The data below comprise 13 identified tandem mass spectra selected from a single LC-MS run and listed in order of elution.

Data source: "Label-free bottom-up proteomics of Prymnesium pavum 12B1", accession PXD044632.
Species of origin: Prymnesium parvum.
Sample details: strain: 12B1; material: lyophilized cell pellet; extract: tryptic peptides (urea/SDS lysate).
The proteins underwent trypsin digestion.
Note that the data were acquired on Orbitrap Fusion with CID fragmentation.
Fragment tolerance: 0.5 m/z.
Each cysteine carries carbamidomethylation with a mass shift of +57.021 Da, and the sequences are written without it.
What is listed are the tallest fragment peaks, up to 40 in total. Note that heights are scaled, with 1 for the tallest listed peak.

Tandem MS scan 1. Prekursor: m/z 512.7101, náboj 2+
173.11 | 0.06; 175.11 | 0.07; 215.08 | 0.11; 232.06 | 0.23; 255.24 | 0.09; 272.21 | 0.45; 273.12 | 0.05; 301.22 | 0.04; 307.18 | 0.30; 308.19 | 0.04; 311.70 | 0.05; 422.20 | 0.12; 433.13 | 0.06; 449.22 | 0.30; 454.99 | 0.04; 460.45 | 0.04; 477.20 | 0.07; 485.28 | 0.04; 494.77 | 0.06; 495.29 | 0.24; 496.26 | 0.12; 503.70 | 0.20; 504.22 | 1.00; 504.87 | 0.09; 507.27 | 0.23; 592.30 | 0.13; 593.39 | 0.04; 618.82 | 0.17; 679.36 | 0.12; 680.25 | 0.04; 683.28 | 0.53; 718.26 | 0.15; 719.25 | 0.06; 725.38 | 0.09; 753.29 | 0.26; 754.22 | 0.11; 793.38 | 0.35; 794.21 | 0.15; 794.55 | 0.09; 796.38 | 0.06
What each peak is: 215.08 is b2-NH3, 232.06 is b2, 307.18 is y2, 422.20 is y3, 433.13 is b4, 477.20 is y8^2+, 503.70 is p-H2O^2+, 592.30 is y5, 593.39 is y5 isotope, 679.36 is y6, 680.25 is y6 isotope, 718.26 is b7, 719.25 is b7 isotope, 793.38 is y7, 794.21 is y7 isotope
Suggested sequence: ACNSGLDCK
Assignment confidence: confident
Calculated monoisotopic mass: 1023.4114 Da | Share of listed intensity explained: 33% | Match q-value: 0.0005 | From protein: Nucleotide-diphospho-sugar transferase domain-containing protein (AB1Y20_020431, A0AB34JWW4)

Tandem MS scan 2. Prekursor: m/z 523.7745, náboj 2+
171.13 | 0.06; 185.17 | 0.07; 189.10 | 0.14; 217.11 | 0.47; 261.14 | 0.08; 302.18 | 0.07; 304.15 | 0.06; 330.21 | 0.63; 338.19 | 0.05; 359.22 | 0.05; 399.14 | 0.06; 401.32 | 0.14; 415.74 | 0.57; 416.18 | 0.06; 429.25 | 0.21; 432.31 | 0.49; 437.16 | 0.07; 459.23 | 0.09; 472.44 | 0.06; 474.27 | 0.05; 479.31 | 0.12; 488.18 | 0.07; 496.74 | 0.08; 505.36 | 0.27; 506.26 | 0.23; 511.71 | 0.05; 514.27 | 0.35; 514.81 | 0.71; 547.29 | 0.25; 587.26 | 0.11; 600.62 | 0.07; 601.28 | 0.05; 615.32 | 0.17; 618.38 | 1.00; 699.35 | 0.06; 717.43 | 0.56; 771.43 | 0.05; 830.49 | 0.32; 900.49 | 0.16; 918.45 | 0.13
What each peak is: 189.10 is a2, 217.11 is b2, 302.18 is a3, 330.21 is b3, 359.22 is y6^2+, 401.32 is a4, 415.74 is y7^2+, 429.25 is b4, 432.31 is y3, 514.81 is p-H2O^2+, 547.29 is y4, 601.28 is y5-NH3, 615.32 is b6, 618.38 is y5, 699.35 is y6-H2O, 717.43 is y6, 771.43 is b7, 830.49 is y7, 900.49 is b8
Suggested sequence: SELVADREK
Assignment confidence: confident
Calculated monoisotopic mass: 1045.5404 Da | Share of listed intensity explained: 74% | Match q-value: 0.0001 | From protein: Uncharacterized protein (AB1Y20_013468, A0AB34IIT3)

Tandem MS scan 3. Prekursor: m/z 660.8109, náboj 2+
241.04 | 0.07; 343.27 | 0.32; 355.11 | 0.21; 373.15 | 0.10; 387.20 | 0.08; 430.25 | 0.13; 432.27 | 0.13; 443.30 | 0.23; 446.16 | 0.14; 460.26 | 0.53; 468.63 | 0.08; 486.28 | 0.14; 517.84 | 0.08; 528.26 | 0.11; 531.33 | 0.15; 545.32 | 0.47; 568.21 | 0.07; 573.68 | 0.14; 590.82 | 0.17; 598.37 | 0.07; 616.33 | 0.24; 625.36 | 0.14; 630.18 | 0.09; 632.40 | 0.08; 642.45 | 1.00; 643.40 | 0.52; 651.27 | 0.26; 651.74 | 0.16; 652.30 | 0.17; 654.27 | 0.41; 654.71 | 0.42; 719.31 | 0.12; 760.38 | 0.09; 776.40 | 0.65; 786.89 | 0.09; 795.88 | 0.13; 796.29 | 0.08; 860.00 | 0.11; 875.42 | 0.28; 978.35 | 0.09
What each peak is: 343.27 is y3, 430.25 is y4, 446.16 is b4, 528.26 is b5-NH3, 531.33 is y5, 545.32 is b5, 632.40 is y6, 651.74 is p-H2O^2+, 719.31 is y7, 776.40 is y8, 875.42 is y9, 978.35 is b10
Suggested sequence: MANEVGSTTSPAR
Assignment confidence: confident
Calculated monoisotopic mass: 1319.6140 Da | Share of listed intensity explained: 32% | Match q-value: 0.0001 | From protein: Bicarbonate transporter-like transmembrane domain-containing protein (AB1Y20_017310, A0AB34JKX1)

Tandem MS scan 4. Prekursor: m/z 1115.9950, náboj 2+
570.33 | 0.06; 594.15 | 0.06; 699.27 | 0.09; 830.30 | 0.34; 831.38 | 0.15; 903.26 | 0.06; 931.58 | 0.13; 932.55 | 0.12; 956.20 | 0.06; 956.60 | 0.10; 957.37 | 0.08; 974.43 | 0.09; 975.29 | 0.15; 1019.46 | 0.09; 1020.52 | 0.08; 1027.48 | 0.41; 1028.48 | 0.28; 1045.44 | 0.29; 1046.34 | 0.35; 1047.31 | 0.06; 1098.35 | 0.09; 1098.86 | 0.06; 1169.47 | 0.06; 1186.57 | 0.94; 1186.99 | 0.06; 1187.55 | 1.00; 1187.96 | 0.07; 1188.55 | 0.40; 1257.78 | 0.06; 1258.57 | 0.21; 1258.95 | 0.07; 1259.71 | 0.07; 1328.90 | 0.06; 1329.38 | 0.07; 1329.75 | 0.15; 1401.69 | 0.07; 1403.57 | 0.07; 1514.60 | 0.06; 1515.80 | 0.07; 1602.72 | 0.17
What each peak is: 699.27 is b8-H2O, 830.30 is y8, 831.38 is y8 isotope, 903.26 is b10, 931.58 is y9, 974.43 is b11, 1027.48 is b12-H2O, 1028.48 is b12-H2O isotope, 1045.44 is b12, 1169.47 is y12-NH3, 1186.57 is y12, 1401.69 is b16, 1514.60 is y16
Suggested sequence: EAEGATASGEAAPASTPADEAEAK
Assignment confidence: fairly confident
Calculated monoisotopic mass: 2229.9873 Da | Share of listed intensity explained: 43% | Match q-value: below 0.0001 | From protein: Uncharacterized protein (AB1Y20_015322, A0AB34K049)

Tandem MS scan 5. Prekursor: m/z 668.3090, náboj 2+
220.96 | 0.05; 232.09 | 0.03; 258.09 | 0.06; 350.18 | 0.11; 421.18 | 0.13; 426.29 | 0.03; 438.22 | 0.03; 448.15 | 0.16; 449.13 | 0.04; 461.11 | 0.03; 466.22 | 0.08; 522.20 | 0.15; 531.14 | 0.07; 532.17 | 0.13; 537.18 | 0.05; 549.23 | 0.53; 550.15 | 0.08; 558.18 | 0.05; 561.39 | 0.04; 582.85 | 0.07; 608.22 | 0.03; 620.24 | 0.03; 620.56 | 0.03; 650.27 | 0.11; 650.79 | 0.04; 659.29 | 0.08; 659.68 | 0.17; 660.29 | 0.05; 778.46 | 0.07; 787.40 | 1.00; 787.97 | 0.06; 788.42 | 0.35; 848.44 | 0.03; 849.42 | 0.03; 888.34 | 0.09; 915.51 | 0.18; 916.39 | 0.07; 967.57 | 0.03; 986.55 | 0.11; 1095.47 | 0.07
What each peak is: 220.96 is b2, 232.09 is y2, 350.18 is b3, 421.18 is b4, 448.15 is y4, 449.13 is y4 isotope, 531.14 is b5-H2O, 532.17 is b5-NH3, 549.23 is b5, 550.15 is b5 isotope, 558.18 is y10^2+, 561.39 is y5, 659.29 is p-H2O^2+, 787.40 is y7, 888.34 is b8, 915.51 is y8, 916.39 is y8 isotope, 986.55 is y9
Suggested sequence: YGEAQPEISEGR
Assignment confidence: confident
Calculated monoisotopic mass: 1334.6103 Da | Share of listed intensity explained: 65% | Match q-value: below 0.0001 | From protein: Uncharacterized protein (AB1Y20_000582, A0AB34K695)

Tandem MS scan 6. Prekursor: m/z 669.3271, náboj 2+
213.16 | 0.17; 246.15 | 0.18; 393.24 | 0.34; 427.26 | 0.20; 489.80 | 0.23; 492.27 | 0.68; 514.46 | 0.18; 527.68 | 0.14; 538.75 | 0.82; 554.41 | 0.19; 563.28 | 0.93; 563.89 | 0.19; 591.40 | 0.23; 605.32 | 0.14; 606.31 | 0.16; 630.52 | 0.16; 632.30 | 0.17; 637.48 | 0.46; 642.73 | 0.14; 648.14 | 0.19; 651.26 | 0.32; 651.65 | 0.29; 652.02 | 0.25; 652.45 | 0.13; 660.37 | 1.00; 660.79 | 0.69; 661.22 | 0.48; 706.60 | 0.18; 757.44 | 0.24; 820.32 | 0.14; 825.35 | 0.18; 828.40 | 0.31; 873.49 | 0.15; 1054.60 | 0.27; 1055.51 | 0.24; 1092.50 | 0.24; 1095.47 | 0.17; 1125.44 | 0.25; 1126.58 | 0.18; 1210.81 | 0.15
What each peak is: 213.16 is b2, 246.15 is y2, 393.24 is y3, 492.27 is y4, 554.41 is y10-H2O^2+, 563.28 is y10^2+, 591.40 is y5, 632.30 is b6, 660.37 is p-H2O^2+, 706.60 is y6, 820.32 is y7, 828.40 is b8-H2O, 1054.60 is y9, 1092.50 is b10, 1125.44 is y10, 1126.58 is y10 isotope
Suggested sequence: VLASM[Oxidation]NDVVM[Oxidation]AR
Assignment confidence: confident
Calculated monoisotopic mass: 1336.6479 Da | Share of listed intensity explained: 46% | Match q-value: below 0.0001 | From protein: ornithine carbamoyltransferase (AB1Y20_003734, A0AB34J7E8)

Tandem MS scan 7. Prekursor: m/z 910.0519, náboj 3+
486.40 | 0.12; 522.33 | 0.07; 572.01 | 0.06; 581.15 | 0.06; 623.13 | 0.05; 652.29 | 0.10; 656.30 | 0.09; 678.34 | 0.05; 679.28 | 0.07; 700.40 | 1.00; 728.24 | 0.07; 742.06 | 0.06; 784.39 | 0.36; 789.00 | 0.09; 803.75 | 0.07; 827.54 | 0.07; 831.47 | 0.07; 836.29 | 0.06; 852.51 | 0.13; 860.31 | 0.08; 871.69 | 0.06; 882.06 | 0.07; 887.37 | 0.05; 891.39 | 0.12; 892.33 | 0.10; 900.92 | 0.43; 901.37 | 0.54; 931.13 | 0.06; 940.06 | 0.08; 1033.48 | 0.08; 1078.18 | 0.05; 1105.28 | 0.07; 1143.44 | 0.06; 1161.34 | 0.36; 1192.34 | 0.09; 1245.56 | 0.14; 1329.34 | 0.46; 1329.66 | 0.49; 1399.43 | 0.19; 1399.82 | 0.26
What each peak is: 486.40 is y4, 581.15 is b12^2+, 652.29 is y13^2+, 656.30 is b14-H2O^2+, 700.40 is y14^2+, 784.39 is y16^2+, 831.47 is y8, 887.37 is b10-H2O, 1033.48 is b11, 1078.18 is y21^2+, 1143.44 is b12-H2O, 1161.34 is b12, 1192.34 is y24^2+, 1245.56 is y12, 1329.66 is b14, 1399.82 is y14
Suggested sequence: DGGDGGDDDTKQPAPGPSDDGSSNPLTR
Assignment confidence: fairly confident
Calculated monoisotopic mass: 2727.1492 Da | Share of listed intensity explained: 52% | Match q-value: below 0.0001 | From protein: Peroxisomal membrane protein MPV17 (AB1Y20_000207, A0AB34K7J3)

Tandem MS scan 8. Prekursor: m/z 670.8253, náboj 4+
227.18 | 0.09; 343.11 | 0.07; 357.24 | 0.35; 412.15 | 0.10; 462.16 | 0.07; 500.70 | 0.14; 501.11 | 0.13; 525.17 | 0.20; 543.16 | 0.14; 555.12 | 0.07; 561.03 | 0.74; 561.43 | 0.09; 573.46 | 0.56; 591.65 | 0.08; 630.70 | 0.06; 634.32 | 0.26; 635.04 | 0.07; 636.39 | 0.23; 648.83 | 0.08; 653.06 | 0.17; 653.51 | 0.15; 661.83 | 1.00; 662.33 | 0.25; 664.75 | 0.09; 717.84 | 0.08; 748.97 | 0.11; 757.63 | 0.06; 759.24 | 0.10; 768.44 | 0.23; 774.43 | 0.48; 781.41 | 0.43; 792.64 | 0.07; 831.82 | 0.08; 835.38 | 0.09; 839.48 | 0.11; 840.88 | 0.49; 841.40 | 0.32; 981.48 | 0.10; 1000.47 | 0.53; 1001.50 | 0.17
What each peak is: 500.70 is b9^2+, 555.12 is y16-H2O^3+, 561.03 is y16^3+, 573.46 is y11^2+, 636.39 is y18^3+, 717.84 is b13^2+, 748.97 is y14^2+, 759.24 is b14-H2O^2+, 768.44 is b14^2+, 774.43 is b7, 792.64 is y15^2+, 835.38 is y8, 840.88 is y16^2+, 1000.47 is b9, 1001.50 is b9 isotope
Suggested sequence: FHSFPASPEPSYSTPGRPPPANPSR
Assignment confidence: fairly confident
Calculated monoisotopic mass: 2679.2830 Da | Share of listed intensity explained: 47% | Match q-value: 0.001 | From protein: Magnesium transporter (AB1Y20_021554, A0AB34JMI6)

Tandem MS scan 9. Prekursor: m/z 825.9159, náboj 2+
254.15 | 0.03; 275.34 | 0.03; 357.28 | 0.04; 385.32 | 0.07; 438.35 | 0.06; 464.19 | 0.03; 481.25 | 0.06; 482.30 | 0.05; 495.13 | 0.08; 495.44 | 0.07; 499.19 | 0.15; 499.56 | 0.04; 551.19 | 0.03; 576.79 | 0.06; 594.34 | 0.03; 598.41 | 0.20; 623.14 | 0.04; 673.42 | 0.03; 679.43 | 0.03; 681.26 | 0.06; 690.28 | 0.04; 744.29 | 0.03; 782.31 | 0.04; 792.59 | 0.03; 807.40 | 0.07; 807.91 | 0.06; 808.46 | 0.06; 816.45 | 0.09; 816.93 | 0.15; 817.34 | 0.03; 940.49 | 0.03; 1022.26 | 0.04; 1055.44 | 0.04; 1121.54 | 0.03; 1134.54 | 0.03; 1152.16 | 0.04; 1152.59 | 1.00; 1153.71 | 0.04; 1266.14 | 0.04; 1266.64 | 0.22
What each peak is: 254.15 is b3-H2O, 357.28 is a4, 385.32 is b4, 438.35 is y4, 481.25 is b5-H2O, 495.13 is y5, 499.19 is b5, 576.79 is y12^2+, 594.34 is y6, 681.26 is y7, 690.28 is y14^2+, 782.31 is y8, 816.93 is p-H2O^2+, 940.49 is y10, 1055.44 is y11, 1134.54 is y12-H2O, 1152.59 is y12, 1153.71 is y12 isotope, 1266.64 is y13
Suggested sequence: ATVLNPDGTTSVGYAGK
Assignment confidence: confident
Calculated monoisotopic mass: 1649.8261 Da | Share of listed intensity explained: 67% | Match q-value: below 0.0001 | From protein: Uncharacterized protein (AB1Y20_003127, A0AB34J9X9)

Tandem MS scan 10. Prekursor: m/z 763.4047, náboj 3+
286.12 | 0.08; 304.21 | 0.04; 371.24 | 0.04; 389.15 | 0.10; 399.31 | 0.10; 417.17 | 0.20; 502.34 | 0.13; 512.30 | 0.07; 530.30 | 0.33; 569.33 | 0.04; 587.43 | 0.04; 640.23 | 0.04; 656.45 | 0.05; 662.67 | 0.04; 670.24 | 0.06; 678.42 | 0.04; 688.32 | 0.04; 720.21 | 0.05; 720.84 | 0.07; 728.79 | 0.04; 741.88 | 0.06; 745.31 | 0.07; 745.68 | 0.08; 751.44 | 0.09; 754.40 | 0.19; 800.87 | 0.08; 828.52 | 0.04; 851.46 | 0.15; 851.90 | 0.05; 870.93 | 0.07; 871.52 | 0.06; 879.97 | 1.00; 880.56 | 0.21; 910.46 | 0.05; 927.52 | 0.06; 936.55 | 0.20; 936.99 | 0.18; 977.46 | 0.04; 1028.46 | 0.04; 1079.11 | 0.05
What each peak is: 286.12 is b3-H2O, 304.21 is b3, 389.15 is a4, 399.31 is b4-H2O, 417.17 is b4, 512.30 is b5-H2O, 530.30 is b5, 569.33 is b6-H2O, 587.43 is b6, 688.32 is b7, 720.84 is y13^2+, 800.87 is y14^2+, 851.46 is y15^2+, 879.97 is y16^2+, 936.55 is y17^2+, 977.46 is b9, 1079.11 is y20^2+
Suggested sequence: MTALIGTCEPIVNQPKPPPPK
Assignment confidence: fairly confident
Calculated monoisotopic mass: 2287.2068 Da | Share of listed intensity explained: 60% | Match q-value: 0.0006 | From protein: Heat shock protein 70 (AB1Y20_014530, A0AB34IAS9)

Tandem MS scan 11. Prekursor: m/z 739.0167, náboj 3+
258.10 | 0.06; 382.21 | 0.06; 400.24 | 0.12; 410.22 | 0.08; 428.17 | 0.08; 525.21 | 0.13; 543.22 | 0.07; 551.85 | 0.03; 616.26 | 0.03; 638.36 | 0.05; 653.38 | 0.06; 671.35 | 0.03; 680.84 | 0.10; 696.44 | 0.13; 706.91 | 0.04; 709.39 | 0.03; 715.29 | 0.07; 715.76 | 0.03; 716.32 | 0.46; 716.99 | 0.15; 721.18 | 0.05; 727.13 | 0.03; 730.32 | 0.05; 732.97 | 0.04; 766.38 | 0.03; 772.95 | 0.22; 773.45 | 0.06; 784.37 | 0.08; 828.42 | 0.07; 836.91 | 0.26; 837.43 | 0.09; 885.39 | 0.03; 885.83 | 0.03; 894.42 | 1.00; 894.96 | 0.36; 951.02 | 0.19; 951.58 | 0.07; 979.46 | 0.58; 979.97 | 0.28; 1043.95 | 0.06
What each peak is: 258.10 is b3, 400.24 is y3-H2O or a5, 410.22 is b5-H2O, 428.17 is b5, 525.21 is b6-H2O, 543.22 is b6, 551.85 is y9^2+, 616.26 is y10^2+, 671.35 is b7, 680.84 is y11^2+, 696.44 is y18^3+, 716.32 is y12^2+, 766.38 is b8-H2O, 772.95 is y13^2+, 784.37 is b8, 836.91 is y14^2+, 894.42 is y15^2+, 951.02 is y16^2+, 979.46 is y17^2+, 1043.95 is y18^2+
Suggested sequence: AGEGLDQIAEEEETEVPSRR
Assignment confidence: confident
Calculated monoisotopic mass: 2214.0400 Da | Share of listed intensity explained: 70% | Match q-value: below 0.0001 | From protein: Fimbrin (AB1Y20_003342, A0AB34JAL3)

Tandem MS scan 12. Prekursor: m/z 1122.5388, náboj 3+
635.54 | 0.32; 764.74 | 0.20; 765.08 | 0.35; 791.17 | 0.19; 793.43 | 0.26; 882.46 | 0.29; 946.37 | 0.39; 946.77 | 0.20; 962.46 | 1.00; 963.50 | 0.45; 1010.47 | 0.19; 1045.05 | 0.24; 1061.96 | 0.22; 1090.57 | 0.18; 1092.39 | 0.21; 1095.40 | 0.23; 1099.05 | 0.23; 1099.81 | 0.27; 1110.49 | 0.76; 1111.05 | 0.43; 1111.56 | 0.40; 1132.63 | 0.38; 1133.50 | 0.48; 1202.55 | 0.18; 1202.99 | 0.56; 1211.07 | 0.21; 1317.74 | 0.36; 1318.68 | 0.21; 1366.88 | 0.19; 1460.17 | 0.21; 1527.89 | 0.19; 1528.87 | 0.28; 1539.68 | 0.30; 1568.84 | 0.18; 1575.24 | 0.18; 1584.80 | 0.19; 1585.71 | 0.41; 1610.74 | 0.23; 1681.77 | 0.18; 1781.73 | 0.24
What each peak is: 764.74 is y17^2+, 882.46 is b17-H2O^2+, 962.46 is y11, 963.50 is y11 isotope, 1110.49 is b10, 1132.63 is y13, 1202.99 is b24^2+, 1317.74 is y15, 1318.68 is y15 isotope, 1527.89 is y17, 1539.68 is b32^2+, 1575.24 is b33^2+ or y33-H2O^2+, 1584.80 is y18, 1610.74 is b34^2+, 1781.73 is b17
Suggested sequence: TPGHPEFGWTPGVESTTGPLGQGIGNGVGM[Oxidation]AAAAK
Assignment confidence: fairly confident
Calculated monoisotopic mass: 3364.6146 Da | Share of listed intensity explained: 45% | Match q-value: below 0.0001 | From protein: Transketolase (AB1Y20_001619, A0AB34K965)

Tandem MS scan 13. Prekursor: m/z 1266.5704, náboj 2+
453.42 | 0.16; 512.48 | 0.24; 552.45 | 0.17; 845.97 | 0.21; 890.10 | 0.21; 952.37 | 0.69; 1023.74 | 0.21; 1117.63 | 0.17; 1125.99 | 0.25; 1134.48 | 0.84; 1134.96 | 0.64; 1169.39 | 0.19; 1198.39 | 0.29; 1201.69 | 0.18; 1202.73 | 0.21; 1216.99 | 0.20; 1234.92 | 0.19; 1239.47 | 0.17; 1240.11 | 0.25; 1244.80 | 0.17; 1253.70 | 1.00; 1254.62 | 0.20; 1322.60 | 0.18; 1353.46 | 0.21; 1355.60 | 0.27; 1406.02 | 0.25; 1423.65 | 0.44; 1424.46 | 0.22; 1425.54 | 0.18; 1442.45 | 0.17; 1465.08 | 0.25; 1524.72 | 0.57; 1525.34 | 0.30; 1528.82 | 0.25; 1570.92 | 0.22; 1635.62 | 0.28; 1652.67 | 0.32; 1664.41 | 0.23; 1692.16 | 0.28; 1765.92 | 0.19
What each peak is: 952.37 is y8, 1134.48 is y20^2+, 1253.70 is y11, 1254.62 is y11 isotope, 1423.65 is y13, 1424.46 is y13 isotope, 1524.72 is y14, 1652.67 is y15, 1765.92 is y16
Suggested sequence: TYPEEM[Oxidation]IQTGISTIDCMNSVAR
Assignment confidence: fairly confident
Calculated monoisotopic mass: 2531.1342 Da | Share of listed intensity explained: 38% | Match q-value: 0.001 | From protein: Vacuolar proton pump subunit B (AB1Y20_020079, A0AB34JWJ6)